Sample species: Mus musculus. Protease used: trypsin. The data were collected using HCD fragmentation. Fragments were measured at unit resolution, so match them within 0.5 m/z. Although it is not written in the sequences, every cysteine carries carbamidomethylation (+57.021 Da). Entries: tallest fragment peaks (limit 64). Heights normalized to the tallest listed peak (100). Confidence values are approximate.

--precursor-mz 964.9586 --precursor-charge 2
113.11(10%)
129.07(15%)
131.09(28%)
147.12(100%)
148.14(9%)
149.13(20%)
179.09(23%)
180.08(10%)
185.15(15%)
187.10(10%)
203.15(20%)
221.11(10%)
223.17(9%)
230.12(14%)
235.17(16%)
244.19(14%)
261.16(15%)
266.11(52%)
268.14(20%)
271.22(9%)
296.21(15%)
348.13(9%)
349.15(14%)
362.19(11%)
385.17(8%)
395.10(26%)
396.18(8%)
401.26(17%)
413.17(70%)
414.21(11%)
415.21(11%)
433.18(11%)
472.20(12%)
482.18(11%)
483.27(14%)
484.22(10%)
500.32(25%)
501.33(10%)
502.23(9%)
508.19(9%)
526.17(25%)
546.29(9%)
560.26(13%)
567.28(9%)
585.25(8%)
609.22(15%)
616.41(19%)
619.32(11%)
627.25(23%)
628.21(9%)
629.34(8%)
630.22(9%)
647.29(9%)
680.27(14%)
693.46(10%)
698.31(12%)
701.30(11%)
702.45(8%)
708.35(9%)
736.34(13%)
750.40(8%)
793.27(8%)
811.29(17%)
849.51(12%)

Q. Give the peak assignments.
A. 179.09: y1; 230.12: b2; 266.11: y2; 395.10: y3-H2O; 396.18: y3-H2O iso1; 401.26: b4; 413.17: y3; 414.21: y3 iso1; 482.18: b5-H2O; 483.27: b5-NH3; 500.32: b5; 501.33: b5 iso1; 508.19: y4-H2O; 526.17: y4; 609.22: y5-H2O; 619.32: a6; 627.25: y5; 628.21: y5 iso1; 630.22: b6-NH3; 647.29: b6; 680.27: y6-H2O; 698.31: y6; 701.30: b7-NH3; 811.29: y7

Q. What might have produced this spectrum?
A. TQGNVFATDAILATLM(+15.99)SC, secure

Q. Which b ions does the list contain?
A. b2, b4, b5 and b6.

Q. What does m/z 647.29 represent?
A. Peak m/z 647.29 -> b6: the first 6 residues (TQGNVF), charge 1+.